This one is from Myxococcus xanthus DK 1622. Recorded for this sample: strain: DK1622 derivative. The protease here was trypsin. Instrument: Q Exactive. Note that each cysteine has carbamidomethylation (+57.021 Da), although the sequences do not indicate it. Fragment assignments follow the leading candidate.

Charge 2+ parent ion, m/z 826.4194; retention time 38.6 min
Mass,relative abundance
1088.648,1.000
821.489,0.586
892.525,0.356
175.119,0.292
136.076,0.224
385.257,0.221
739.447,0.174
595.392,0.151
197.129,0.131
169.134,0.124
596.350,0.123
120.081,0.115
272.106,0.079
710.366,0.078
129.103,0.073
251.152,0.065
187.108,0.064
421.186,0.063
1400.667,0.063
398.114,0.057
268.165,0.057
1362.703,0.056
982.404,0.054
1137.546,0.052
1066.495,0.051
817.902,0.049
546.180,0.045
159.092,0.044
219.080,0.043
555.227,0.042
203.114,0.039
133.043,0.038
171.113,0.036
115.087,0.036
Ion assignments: 133.043 is immonium C(cam), 169.134 is internal PV-CO, 171.113 is internal VA, 175.119 is y1, 197.129 is internal PV, 219.080 is b2, 268.165 is internal PVA, 272.106 is b3-H2O, 385.257 is y3, 546.180 is b6-H2O, 595.392 is y5, 817.902 is parent-NH3++, 821.489 is y7, 892.525 is y8, 1088.648 is y10
Possible sequences:
1) MSAGGCPVAPEPIPLR | very strong
Modifications: only the fixed ones
Chemical formula: C71H118N20O21S2
Calculated mass: 1650.8222 Da
Share of listed intensity explained: 69%
Backbone bonds with an ion: 7 of 15
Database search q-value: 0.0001
Taxon: Myxococcus xanthus
Observed mass: 1650.824 Da